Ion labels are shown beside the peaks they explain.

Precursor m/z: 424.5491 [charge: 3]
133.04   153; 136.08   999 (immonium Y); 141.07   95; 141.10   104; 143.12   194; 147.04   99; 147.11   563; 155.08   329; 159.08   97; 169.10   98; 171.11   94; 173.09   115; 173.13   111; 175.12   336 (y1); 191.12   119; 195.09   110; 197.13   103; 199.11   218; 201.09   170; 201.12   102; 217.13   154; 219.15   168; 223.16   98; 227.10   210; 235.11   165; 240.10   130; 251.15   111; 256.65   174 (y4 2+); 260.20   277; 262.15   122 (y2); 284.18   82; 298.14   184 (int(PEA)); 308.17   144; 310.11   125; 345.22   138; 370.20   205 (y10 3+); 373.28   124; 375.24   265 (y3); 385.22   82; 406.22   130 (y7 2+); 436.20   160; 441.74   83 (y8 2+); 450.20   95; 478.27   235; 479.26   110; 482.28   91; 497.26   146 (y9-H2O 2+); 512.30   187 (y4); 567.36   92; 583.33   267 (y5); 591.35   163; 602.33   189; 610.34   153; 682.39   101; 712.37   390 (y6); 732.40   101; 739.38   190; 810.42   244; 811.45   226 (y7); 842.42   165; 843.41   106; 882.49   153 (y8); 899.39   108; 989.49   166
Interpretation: YPEAVEAHLSR, 0.99
Elemental formula: C56H86N16O18; Monoisotopic mass: 1270.6306 Da; Mass error: -4.0 ppm; Explained intensity: 34%; Bond coverage: 9 of 10; Protein match: ATP-dependent DNA helicase RecG (recG, Q1LJ61); Precursor neutral mass: 1270.625 Da; Order not shown by the fragments: P2-E3
Likely also present: KGPFC[+57.0215]DGHLLK (3+), giving y1 147.11, y2 260.20, y3 373.28, y5 567.36, y6 682.39, y7 842.42, b8 899.39, y8 989.49

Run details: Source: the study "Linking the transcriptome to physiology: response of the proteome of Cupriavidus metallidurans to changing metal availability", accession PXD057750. The sample originates from Cupriavidus metallidurans CH34. Sample details: medium: Tris-buffered mineral salt medium with sodium gluconate. Peptides were produced with trypsin as the protease. Spectra were recorded on Orbitrap Exploris 480 using HCD fragmentation.